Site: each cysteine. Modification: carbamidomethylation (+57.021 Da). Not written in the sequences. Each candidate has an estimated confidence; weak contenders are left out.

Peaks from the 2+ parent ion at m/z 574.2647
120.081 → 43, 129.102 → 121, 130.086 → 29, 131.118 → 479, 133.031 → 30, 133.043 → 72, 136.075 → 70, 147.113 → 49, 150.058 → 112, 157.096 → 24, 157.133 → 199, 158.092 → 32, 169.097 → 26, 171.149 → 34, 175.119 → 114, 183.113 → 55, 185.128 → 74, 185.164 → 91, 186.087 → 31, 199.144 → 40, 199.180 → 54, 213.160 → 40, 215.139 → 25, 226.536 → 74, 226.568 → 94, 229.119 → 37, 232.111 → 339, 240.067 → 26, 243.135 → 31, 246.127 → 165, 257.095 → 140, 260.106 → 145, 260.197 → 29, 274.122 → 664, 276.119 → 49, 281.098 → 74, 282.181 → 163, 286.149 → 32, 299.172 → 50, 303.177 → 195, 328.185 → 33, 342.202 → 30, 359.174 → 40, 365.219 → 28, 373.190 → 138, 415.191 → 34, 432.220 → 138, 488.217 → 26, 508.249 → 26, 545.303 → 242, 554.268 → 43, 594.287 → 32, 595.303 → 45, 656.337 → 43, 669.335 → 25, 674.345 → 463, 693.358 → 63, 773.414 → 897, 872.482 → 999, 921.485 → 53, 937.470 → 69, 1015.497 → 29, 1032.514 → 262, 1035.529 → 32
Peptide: AINAGQNPTMM
Confidence: 0.65
Other contenders: something else, 0.35
Measured neutral mass: 1146.515 Da
Peaks accounted for: y1 150.06, a2 157.13, b2 185.13, y2 281.10, b3 299.17, b7 669.34

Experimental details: Sample origin: Fervidobacterium pennivorans DSM 9078. Recorded for this sample: strain: DSM 9078; genome: CP003260. The peptides result from digestion with trypsin. Measured on Orbitrap Exploris 480.